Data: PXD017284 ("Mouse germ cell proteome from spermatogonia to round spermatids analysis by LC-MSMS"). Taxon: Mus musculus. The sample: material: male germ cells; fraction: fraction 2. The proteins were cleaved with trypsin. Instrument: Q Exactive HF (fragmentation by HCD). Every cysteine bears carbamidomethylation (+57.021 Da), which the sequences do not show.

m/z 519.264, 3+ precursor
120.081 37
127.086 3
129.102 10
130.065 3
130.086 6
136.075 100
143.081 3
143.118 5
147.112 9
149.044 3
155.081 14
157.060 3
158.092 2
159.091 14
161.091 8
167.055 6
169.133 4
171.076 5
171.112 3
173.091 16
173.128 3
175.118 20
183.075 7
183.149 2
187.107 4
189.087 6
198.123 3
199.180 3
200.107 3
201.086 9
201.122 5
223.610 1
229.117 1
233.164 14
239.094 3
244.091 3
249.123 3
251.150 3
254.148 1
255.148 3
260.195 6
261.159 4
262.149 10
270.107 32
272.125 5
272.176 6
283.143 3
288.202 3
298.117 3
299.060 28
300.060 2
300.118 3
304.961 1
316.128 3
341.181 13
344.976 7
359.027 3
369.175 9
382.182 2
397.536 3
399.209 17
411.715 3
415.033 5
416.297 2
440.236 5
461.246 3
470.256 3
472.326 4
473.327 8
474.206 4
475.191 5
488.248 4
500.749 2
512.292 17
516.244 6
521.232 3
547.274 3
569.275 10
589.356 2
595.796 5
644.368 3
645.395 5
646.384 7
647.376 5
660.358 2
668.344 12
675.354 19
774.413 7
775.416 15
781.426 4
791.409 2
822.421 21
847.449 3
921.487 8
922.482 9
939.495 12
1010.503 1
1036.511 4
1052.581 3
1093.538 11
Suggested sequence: TSEWIGTIVEQHR (prob. 0.70) or TSEWIGTLVEQHR (prob. 0.30)
I/L variants: identical fragment masses.
Precursor neutral mass: 1554.770 Da
Fragment matches (first sequence): y1 175.12; y3 440.24; y4 569.28; y5 668.34; y6 781.43; y8 939.50; y8^2 470.26; y9 1052.58; b2 189.09; y1-17 158.09; y8-18 921.49; y8-17 922.48; y8-18^2 461.25; y11-18^2 675.35; b2-18 171.08; b3-18 300.12; a2 161.09; immonium W 159.09